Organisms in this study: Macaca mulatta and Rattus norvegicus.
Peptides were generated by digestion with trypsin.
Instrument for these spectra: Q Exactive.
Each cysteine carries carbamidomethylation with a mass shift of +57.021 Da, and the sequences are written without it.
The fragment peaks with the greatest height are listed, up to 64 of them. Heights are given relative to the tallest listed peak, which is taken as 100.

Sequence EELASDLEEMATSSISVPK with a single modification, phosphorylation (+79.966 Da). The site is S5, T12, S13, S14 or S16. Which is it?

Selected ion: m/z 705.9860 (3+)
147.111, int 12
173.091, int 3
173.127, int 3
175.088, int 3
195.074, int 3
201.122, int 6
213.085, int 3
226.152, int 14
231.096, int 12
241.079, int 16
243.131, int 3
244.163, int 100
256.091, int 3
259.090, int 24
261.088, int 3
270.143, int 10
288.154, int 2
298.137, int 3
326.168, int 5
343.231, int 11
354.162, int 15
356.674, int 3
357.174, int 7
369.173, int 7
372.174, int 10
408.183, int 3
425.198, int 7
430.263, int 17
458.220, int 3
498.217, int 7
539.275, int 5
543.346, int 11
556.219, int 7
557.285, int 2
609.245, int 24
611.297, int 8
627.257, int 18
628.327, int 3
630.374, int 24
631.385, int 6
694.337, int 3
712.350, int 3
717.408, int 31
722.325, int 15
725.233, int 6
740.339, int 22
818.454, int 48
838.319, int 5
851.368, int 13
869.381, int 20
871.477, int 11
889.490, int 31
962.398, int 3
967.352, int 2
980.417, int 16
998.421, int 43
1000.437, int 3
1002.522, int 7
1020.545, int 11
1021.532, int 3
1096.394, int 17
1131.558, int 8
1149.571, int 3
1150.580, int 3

The signal assigned to y8 at 818.454, y9 at 889.490 and b9 at 1096.394 is compatible with S5 and not with T12. y7 at 717.408, y8 at 818.454 and y9 at 889.490 will fit S5 but will not fit S13. Take y7 at 717.408, y8 at 818.454 and y9 at 889.490: this evidence fits S5 and not S14. S5 bears the modification, and the peptide is EELAS[+79.9663]DLEEMATSSISVPK.

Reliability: 0.99
Fragment ions: y1 at 147.111 | int(AT) at 173.091 | int(SI-CO) at 173.127 | int(SI) at 201.122 | y2-H2O at 226.152 | a2 at 231.096 | b2-H2O at 241.079 | int(EL) at 243.131 | y2 at 244.163 | b2 at 259.090 | int(EM) at 261.088 | int(SSI-H2O) at 270.143 | int(SSI) at 288.154 | y3 at 343.231 | b3-H2O at 354.162 | b3 at 372.174 | b4-H2O at 425.198 | y4 at 430.263 | y5 at 543.346 | b6-H3PO4 at 627.257 | y6 at 630.374 | y7 at 717.408 | b6 at 725.233 | b7-H3PO4 at 740.339 | y8 at 818.454 | b7 at 838.319 | b8-H3PO4 at 869.381 | y9-H2O at 871.477 | y9 at 889.490 | b8 at 967.352 | b9-H3PO4 at 998.421 | y10-H2O at 1002.522 | b9 at 1096.394 | y11-H2O at 1131.558 | y11 at 1149.571 | y11 isotope at 1150.580